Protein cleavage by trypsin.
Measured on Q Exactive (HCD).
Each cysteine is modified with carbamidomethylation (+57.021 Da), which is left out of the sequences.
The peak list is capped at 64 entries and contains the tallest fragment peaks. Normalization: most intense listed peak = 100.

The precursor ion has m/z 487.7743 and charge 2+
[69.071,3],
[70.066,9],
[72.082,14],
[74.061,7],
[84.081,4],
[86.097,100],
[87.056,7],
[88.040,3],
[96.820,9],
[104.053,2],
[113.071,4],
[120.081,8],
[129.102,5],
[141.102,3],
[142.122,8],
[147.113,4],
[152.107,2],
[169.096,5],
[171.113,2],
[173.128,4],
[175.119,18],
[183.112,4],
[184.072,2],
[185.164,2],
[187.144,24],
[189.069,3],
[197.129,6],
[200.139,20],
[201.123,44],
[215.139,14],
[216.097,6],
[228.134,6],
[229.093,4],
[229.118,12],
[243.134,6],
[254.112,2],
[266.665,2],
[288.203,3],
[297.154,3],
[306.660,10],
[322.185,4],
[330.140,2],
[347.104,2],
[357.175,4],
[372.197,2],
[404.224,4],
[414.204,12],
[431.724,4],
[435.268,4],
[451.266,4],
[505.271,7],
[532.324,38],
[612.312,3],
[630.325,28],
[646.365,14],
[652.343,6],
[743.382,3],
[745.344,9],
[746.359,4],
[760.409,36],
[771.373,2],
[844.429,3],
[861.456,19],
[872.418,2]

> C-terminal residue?
R, that is, arginine.

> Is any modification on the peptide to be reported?
No, none to report.

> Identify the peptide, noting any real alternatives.
ITNNPIFR [99%]

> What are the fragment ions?
86.10	imm(L/I)
532.32	y4
760.41	y6
187.14	a2
861.46	y7
175.12	y1
215.14	b2
646.37	y5
70.07	imm(P)
120.08	imm(F)
74.06	imm(T)
87.06	imm(N)
216.10	int(TN)
197.13	b2-H2O
229.09	int(NN)
435.27	y3
322.19	y2
844.43	y7-NH3
743.38	y6-NH3
330.14	int(TNN)
372.20	y6-NH3++
266.67	y4++